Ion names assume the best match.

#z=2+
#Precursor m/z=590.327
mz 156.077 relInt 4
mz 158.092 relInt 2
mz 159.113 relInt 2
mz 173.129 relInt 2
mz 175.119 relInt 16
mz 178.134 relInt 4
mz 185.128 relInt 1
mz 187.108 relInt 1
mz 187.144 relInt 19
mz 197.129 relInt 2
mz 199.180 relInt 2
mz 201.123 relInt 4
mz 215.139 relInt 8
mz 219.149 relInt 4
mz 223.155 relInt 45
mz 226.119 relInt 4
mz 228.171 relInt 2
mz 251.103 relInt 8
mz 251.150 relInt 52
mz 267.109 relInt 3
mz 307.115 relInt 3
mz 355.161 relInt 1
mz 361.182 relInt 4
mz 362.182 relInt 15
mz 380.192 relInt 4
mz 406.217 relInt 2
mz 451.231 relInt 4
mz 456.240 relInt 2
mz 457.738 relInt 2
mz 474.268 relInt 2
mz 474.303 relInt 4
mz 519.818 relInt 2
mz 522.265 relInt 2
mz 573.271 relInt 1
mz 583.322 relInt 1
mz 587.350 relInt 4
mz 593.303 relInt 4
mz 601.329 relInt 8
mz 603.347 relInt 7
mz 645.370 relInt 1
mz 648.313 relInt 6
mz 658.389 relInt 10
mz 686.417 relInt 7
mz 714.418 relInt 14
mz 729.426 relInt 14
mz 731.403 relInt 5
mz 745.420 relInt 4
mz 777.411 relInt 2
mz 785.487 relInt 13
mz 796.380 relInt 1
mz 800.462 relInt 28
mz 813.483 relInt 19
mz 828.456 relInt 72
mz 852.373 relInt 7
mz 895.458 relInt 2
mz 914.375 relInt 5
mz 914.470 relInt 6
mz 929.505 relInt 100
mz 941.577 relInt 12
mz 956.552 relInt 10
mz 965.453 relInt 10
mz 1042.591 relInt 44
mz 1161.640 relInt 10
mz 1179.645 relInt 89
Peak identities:
175.119: y1
361.182: y3
474.268: y4
587.350: y5
658.389: y6
729.426: y7
800.462: y8
929.505: y9
1042.591: y10
251.150: b2
380.192: b3
451.231: b4
522.265: b5
593.303: b6
158.092: y1-NH3
362.182: b3-H2O
223.155: a2
1179.645: precursor
185.128: internal AL
Interpretation: HLEAAALLGER
Assignment confidence: 99%
Mods: none; Monoisotopic mass: 1178.6408 Da; Matched intensity: 59%; Bonds covered: 9 of 10; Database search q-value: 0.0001; From protein: tRNA (adenine(58)-N(1))-methyltransferase non-catalytic subunit TRM6 (Trmt6, Q8CE96); Protein positions: 357-367; Species: Mus musculus

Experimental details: Taxonomy: Mus musculus. Experimental condition: material: RNA pull-down eluate from differentiated neuronal cell lysate; extract: desthiobiotinylated RNA affinity purification. The protein sample was treated with trypsin for digestion. Instrument: Q Exactive HF. Fragment peaks have been charge-reduced to 1+ wherever their charge could be determined.